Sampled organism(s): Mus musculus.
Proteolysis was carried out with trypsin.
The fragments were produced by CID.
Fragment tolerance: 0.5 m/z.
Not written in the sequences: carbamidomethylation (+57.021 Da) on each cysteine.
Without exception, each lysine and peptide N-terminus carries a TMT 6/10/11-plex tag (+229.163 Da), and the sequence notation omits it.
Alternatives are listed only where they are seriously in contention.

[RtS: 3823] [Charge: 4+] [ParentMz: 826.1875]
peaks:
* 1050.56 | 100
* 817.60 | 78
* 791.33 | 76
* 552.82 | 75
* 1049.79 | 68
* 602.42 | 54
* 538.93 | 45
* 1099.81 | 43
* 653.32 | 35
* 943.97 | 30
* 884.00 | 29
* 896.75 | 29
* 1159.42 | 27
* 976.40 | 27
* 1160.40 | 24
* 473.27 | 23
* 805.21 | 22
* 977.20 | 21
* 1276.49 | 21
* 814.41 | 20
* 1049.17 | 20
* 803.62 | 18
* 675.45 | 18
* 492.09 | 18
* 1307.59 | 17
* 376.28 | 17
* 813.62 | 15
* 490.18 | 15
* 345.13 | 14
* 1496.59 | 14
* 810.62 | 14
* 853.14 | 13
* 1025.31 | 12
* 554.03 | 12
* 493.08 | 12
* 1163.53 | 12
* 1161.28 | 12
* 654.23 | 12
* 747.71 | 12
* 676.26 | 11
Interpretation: PVQVPCGHVFCSACLQECLKPK
Match confidence: 99%
PTMs: only the fixed ones
Molecular formula: C136[13C]12H240N35[15N]3O38S4
Calculated mass: 3300.7212 Da
Error: -0.1 ppm
Share of listed intensity explained: 50%
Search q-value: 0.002
From protein: E3 ubiquitin-protein ligase RNF114 (Rnf114, Q9ET26)
Protein positions: 40-61
Organism: Mus musculus
Measured neutral mass: 3300.721 Da
Peak identities: 817.60 -> y9++ | 552.82 -> b8++ | 1049.79 -> y13++ | 602.42 -> b9++ | 1099.81 -> y14++ | 653.32 -> b4 | 943.97 -> b20+++ or y4 | 884.00 -> y18+++ | 896.75 -> y11++ | 976.40 -> y12++ or b21+++ | 473.27 -> y2 | 1276.49 -> y17++ | 376.28 -> y1 | 813.62 -> y3-NH3 | 853.14 -> y10++ | 654.23 -> b4 13C